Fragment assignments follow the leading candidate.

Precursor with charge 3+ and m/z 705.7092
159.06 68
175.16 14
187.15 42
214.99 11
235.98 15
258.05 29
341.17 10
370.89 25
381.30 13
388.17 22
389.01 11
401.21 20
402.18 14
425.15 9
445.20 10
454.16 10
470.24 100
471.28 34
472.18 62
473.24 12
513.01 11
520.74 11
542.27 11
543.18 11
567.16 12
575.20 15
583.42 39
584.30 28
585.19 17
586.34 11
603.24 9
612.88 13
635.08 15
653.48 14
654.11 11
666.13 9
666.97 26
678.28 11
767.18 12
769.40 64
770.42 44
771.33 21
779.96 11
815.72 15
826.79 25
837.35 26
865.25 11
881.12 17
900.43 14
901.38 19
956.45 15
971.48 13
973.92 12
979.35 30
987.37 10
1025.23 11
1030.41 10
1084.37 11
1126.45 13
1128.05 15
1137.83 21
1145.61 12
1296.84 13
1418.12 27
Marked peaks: 159.06: imm W, 175.16: y1, 187.15: a2 or y3(2+), 214.99: b2, 401.21: b3, 454.16: b4-H2O, 470.24: y4, 471.28: y4 isotope, 472.18: b4, 473.24: b4 isotope, 583.42: y5, 769.40: y6, 900.43: y7, 971.48: b9
Suggested sequence: TLWAILDGTDQMWLPVVR selected as M+1 - very likely, 90%
Mods: none
Molecular formula: C98H152N24O26S
Calculated monoisotopic mass: 2113.1030 Da
Intensity explained: 39%
Bonds covered: 9 of 17
Species: Homo sapiens
Residues the ladder does not order: T1-L2, I5-T9, D10-Q11, P15-V17

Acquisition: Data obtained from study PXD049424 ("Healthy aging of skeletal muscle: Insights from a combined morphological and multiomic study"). The sample was obtained from Homo sapiens. The proteins had been digested by trypsin. Recorded with HCD fragmentation (instrument: Orbitrap Fusion Lumos). Fragment m/z values are accurate only to about 0.5.